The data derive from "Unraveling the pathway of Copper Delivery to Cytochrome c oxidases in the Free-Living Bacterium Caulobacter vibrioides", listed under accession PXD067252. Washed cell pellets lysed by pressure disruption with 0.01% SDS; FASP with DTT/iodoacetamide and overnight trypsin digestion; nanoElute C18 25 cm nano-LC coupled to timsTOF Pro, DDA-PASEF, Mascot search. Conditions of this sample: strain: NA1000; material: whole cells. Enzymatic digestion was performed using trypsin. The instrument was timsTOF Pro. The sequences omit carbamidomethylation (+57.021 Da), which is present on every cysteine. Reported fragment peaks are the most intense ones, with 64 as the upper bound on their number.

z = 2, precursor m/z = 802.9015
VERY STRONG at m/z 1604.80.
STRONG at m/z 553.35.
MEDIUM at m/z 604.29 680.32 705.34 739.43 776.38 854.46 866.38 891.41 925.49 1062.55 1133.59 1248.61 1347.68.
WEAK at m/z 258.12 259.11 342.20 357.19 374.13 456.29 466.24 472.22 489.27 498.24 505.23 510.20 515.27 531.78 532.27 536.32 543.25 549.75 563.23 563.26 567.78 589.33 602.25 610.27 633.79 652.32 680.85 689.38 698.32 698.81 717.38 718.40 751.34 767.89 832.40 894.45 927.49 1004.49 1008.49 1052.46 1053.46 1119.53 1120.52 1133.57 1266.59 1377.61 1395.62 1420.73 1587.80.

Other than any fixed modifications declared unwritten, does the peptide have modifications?
No, nothing to report.

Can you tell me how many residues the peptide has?
Residue count: 14.

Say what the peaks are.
{"y(4)": 456.29, "y(5)": 553.35, "y(6)": 739.43, "y(7)": 854.46, "y(8)": 925.49, "y(9)": 1062.55, "y(9)²⁺": 531.78, "y(10)": 1133.59, "y(11)": 1248.61, "y(12)": 1347.68, "b(2)": 258.12, "b(3)": 357.19, "b(4)": 472.22, "b(5)": 543.25, "b(6)": 680.32, "b(7)": 751.34, "b(8)": 866.38, "b(9)": 1052.46, "y(5)-NH3": 536.32, "a(6)": 652.32, "precursor": 1604.80, "y(9)²⁺ M+1": 532.27}

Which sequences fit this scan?
AWVDAHADWPPLAR
Chance of being right: 99%

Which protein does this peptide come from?
Methionine--tRNA ligase (metG, B8H5U4), residues 202 to 215.